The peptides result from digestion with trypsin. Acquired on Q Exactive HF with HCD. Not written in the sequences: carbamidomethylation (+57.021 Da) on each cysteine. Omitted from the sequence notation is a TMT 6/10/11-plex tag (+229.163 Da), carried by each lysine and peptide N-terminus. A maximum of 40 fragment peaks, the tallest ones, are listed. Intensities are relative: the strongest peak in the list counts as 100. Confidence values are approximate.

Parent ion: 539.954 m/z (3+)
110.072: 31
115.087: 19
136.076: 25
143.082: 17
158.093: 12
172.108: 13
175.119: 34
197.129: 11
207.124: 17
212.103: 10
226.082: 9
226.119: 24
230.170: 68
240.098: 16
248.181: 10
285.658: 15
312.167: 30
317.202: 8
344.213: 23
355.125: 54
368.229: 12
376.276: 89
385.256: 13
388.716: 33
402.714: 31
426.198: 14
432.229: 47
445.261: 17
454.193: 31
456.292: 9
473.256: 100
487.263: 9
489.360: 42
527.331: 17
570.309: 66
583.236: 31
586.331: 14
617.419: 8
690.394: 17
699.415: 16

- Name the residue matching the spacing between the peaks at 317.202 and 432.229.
  The gap equals 115.027 and corresponds to aspartate (D), which has a residue mass of 115.027.

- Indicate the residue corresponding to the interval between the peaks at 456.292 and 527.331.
  The spacing comes out at 71.039. That corresponds to alanine (A), residue mass 71.037.

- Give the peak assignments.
  175.12 -> y1, 385.26 -> y3, 456.29 -> y4, 527.33 -> y5, 690.39 -> y6, 317.20 -> b1, 432.23 -> b2, 158.09 -> y1-17, 368.23 -> y3-17, 136.08 -> imm(Y), 230.17 -> cleaved tag

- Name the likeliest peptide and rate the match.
  SDPSSPQYAAPLR
Match confidence: confident
Probably co-isolated: NEPPHIIVGTPGR (3+, m/z 539.31): 473.26 -> b2, 487.26 -> y5, 570.31 -> b3, 586.33 -> y6, 699.42 -> y7